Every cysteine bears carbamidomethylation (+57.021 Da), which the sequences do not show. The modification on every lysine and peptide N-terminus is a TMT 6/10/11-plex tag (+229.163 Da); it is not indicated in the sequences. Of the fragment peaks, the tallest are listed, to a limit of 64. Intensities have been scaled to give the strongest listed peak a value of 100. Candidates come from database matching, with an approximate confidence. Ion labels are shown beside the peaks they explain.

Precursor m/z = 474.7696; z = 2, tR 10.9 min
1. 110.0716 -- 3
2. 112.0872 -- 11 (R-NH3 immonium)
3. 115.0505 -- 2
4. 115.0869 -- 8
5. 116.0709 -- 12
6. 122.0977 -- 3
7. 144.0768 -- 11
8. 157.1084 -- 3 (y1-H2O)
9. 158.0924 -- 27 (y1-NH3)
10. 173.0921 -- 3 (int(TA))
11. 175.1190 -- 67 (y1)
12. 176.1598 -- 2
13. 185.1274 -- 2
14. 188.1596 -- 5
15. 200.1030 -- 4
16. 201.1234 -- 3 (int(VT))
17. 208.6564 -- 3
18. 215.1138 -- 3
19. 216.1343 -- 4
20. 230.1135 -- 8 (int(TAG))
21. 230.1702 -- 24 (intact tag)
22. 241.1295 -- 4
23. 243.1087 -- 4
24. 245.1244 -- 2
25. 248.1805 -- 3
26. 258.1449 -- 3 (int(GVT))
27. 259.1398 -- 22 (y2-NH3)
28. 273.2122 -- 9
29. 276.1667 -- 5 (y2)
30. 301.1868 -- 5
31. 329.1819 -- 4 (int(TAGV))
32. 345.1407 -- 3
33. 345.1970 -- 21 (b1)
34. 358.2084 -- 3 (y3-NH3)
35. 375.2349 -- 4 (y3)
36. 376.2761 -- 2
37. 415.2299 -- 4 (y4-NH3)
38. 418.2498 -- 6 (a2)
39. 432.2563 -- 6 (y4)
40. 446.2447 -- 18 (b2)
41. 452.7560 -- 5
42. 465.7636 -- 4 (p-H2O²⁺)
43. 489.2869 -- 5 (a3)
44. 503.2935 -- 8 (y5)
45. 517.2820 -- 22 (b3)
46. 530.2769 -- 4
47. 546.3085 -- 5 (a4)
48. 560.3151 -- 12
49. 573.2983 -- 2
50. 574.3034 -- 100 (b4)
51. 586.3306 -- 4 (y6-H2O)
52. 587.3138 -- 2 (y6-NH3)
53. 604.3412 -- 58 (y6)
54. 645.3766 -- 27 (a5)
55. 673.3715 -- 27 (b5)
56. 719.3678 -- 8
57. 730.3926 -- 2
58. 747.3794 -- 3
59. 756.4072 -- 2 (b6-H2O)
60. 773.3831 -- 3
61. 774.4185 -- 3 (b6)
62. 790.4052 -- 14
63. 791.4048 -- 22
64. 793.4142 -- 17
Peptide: DTAGVTR, 99%
Modifications: only the fixed ones; Calculated mass: 947.5239 Da; Explained intensity: 73%; Bond coverage: 6 of 6; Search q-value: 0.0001; Protein: Protein phosphatase 1 regulatory subunit 12A (PPP1R12A, O14974); Precursor neutral mass: 947.525 Da

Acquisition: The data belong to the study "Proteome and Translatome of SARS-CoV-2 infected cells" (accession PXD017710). Sample: Homo sapiens. Sample details: run type: fraction series; material: cells; fraction: 1. Digestion enzyme: trypsin. Instrument and fragmentation method: Q Exactive HF, HCD.